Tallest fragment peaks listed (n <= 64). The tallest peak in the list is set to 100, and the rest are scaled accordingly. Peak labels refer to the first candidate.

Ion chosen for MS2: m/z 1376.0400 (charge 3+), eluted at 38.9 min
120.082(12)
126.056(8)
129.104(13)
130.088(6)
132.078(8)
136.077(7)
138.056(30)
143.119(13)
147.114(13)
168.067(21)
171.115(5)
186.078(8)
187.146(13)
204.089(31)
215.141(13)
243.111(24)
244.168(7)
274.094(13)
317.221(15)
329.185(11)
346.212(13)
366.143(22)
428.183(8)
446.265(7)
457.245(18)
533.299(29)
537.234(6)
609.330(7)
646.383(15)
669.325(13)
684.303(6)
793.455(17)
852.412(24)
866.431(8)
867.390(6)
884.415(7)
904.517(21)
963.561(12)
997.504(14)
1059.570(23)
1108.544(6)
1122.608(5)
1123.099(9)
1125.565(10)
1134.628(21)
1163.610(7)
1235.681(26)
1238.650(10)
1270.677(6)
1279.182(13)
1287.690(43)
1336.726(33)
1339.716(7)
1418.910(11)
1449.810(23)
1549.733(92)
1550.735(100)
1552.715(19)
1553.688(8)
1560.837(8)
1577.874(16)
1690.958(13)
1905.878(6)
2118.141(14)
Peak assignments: 120.082 -> imm F, 129.104 -> y(1)-H2O, 130.088 -> y(1)-NH3, 147.114 -> y(1), 317.221 -> y(3), 329.185 -> int. TLN, 428.183 -> int. QPDS, 446.265 -> y(4), 457.245 -> int. TLNQ, 533.299 -> y(5), 646.383 -> y(6), 669.325 -> int. PDSQLQ, 793.455 -> y(7), 963.561 -> y(9), 1059.570 -> y(20)^2, 1134.628 -> y(11), 1235.681 -> y(12), 1279.182 -> y(24)-NH3^2, 1287.690 -> y(24)^2, 1336.726 -> y(13), 1449.810 -> y(14), 1560.837 -> y(15)-NH3, 1577.874 -> y(15), 1690.958 -> y(16), 2118.141 -> y(20)
What it could be:
1. EAQIHEGFQELLRTLNQPDSQLQLTTGNGLFLSEGLK at M+1	0.25
2. EAQ[Deamidated]IHEGFQELLRTLNQPDSQLQLTTGNGLFLSEGLK	0.20
3. EAQIHEGFQELLRTLNQ[Deamidated]PDSQLQLTTGNGLFLSEGLK	0.15
4. EAQIHEGFQELLRTLN[Deamidated]QPDSQLQLTTGNGLFLSEGLK	0.15
Measured neutral mass: 4125.098 Da (M+1 peak)

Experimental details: The material is from Homo sapiens. Spectra were acquired by HCD fragmentation.